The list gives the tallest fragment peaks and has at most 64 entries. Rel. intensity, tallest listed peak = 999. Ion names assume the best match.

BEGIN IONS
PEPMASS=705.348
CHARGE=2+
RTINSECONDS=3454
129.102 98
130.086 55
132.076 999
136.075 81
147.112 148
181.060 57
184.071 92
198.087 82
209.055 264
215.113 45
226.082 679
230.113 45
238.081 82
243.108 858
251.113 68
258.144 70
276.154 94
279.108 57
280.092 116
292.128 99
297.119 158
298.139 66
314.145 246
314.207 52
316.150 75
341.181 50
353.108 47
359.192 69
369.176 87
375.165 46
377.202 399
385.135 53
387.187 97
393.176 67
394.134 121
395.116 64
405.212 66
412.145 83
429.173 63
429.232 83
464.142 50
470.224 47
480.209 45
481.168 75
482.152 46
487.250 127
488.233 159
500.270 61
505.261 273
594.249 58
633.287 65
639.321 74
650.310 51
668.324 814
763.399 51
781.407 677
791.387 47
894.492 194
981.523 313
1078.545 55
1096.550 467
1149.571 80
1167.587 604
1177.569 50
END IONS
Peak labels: 129.102 = y1-H2O | 130.086 = y1-NH3 | 136.075 = immonium Y | 147.112 = y1 | 215.113 = a2 | 226.082 = b2-NH3 | 230.113 = internal QT | 243.108 = b2 | 258.144 = y2-H2O | 276.154 = y2 | 292.128 = internal YQ | 297.119 = b3-NH3 | 298.139 = internal DSI-H2O | 314.145 = b3 | 314.207 = internal SII | 316.150 = internal DSI | 359.192 = y3-H2O | 375.165 = internal YQT-H2O | 377.202 = y3 | 387.187 = internal ADSI | 393.176 = internal YQT | 405.212 = internal IYQ | 412.145 = b4-NH3 | 429.173 = b4 | 429.232 = internal DSII | 487.250 = y4-H2O | 488.233 = y4-NH3 | 505.261 = y4 | 639.321 = y11-H2O^2 | 650.310 = y5-H2O | 668.324 = y5 | 763.399 = y6-H2O | 781.407 = y6 | 894.492 = y7 | 981.523 = y8 | 1078.545 = y9-H2O | 1096.550 = y9 | 1149.571 = y10-H2O | 1167.587 = y10
Putative peptide: NQADSIIYQTEK
Assignment confidence: firm
Also possible: none in contention
Mods: none
Formula: C60H96N16O23
Explained intensity: 74%
Bond coverage: 10 of 11

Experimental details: Source organism: Marchantia polymorpha. The proteins were cleaved with trypsin. Measured on Orbitrap Exploris 480 (HCD).